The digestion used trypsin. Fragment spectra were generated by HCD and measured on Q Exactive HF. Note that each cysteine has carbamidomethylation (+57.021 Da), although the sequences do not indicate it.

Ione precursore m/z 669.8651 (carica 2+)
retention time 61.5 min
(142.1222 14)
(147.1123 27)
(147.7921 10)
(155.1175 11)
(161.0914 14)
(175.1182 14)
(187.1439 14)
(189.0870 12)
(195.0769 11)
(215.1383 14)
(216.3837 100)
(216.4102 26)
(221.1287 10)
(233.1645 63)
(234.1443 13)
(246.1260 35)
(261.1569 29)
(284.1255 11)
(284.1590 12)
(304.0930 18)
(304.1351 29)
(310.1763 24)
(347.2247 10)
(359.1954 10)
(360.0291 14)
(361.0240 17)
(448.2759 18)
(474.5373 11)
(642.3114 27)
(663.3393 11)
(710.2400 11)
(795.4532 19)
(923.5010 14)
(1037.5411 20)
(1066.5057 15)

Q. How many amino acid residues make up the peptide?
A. Peptide length = 12 residues.

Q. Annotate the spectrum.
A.
| m/z | ion |
|---|---|
| 147.1123 | y(1) |
| 795.4532 | y(7) |
| 448.2759 | y(4) |
| 161.0914 | a(2) |
| 234.1443 | y(2) |
| 284.1590 | b(3)-18 |
| 189.0870 | b(2) |
| 347.2247 | y(3) |

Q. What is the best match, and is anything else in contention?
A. TSLNQSLFTISK
Estimated probability: 99%
Competing matches: -

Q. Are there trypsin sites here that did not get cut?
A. Missed cleavages: none.